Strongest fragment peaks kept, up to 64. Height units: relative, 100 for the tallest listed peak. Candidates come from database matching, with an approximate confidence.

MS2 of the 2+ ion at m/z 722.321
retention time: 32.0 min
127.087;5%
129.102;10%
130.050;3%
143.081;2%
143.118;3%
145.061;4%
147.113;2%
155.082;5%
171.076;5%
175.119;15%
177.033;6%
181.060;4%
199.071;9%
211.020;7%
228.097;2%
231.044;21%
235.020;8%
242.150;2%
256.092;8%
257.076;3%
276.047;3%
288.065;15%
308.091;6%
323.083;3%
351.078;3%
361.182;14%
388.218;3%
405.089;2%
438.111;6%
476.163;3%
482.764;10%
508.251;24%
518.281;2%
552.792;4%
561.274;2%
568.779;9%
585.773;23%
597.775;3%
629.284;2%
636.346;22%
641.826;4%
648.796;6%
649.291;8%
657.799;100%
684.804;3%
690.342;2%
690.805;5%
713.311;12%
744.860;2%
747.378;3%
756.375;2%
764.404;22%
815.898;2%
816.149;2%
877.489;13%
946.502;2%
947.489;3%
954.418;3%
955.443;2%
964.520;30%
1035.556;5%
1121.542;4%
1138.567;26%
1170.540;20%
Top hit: C[Glutathione]ASLQKFGER (tentative) or C[Glutathione]ASIQKFGER (tentative)
I/L variants: identical fragment masses.
Peak labels for the first candidate: 175.119 y1, 361.182 y3, 508.251 y4, 636.346 y5, 764.404 y6, 877.489 y7, 964.520 y8, 482.764 y8^2+, 1035.556 y9, 518.281 y9^2+, 747.378 y6-NH3, 946.502 y8-H2O, 947.489 y8-NH3, 713.311 precursor-H2O^2+

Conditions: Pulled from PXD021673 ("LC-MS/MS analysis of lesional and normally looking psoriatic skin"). Source organism: Homo sapiens. Recorded for this sample: material: healthy skin; clinical group: healthy volunteer. The proteins had been digested by trypsin. The measurements used Q Exactive as the mass spectrometer and HCD for fragmentation.